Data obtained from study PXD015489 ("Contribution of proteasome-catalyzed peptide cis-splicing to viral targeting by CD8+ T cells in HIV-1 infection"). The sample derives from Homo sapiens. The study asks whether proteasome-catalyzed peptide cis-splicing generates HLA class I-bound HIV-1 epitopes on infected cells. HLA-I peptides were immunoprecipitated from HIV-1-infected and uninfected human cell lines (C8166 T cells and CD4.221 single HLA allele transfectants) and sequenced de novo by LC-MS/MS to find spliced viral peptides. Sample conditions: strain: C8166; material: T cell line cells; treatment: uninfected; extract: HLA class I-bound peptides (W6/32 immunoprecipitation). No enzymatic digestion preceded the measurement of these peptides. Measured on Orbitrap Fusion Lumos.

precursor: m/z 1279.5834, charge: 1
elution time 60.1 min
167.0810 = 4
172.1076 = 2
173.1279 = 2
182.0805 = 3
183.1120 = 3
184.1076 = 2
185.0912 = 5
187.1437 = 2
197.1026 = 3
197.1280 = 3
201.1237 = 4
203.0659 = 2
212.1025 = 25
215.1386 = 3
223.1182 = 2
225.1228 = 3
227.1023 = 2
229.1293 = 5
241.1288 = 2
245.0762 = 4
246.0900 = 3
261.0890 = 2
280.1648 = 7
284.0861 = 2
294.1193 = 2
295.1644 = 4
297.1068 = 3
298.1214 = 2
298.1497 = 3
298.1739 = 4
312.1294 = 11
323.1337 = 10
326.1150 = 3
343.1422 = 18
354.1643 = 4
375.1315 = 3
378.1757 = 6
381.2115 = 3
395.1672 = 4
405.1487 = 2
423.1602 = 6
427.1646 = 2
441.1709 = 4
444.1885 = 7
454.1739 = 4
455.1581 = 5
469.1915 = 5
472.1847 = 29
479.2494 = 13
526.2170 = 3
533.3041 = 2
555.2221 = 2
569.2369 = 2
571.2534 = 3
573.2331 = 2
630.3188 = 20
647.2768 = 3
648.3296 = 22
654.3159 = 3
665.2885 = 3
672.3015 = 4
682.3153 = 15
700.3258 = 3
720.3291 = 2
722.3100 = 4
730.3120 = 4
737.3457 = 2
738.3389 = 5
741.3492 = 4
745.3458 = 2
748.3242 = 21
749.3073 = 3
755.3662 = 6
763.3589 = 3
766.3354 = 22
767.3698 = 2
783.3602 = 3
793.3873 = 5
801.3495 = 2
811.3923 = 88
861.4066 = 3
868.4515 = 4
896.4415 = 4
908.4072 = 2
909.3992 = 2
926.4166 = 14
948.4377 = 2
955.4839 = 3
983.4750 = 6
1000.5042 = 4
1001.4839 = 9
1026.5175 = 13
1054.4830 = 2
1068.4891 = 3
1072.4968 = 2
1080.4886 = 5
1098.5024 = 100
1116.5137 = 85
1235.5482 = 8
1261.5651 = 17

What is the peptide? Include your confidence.
[Gln->pyro-Glu]-QLEDGRTLSDY
Chance of being right: 0.99

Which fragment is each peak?
1098.5024 -> b10 | 811.3923 -> y7 | 766.3354 -> b7-NH3 | 1261.5651 -> p-H2O | 682.3153 -> b6 | 926.4166 -> y8 | 983.4750 -> b9 | 755.3662 -> a7 | 793.3873 -> y7-H2O | 1080.4886 -> b10-H2O | 469.1915 -> b4 | 896.4415 -> b8 | 868.4515 -> a8 | 354.1643 -> b3 | 665.2885 -> b6-NH3 | 182.0805 -> y1 | 654.3159 -> a6 | 297.1068 -> y2 | 526.2170 -> b5 | 783.3602 -> b7 | 197.1280 -> a2 | 955.4839 -> a9 | 225.1228 -> b2 | 737.3457 -> y6-NH3 | 909.3992 -> y8-NH3 | 908.4072 -> y8-H2O

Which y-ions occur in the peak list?
y1, y2, y7 and y8.

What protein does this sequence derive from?
Ubiquitin-ribosomal protein eL40 fusion protein (UBA52, P62987), residues 49 to 59; it is shared, with other genes numbering 3.

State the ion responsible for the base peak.
The signal at m/z 1098.5024 is annotated b10: the first 10 residues (QLEDGRTLSD), charge 1+.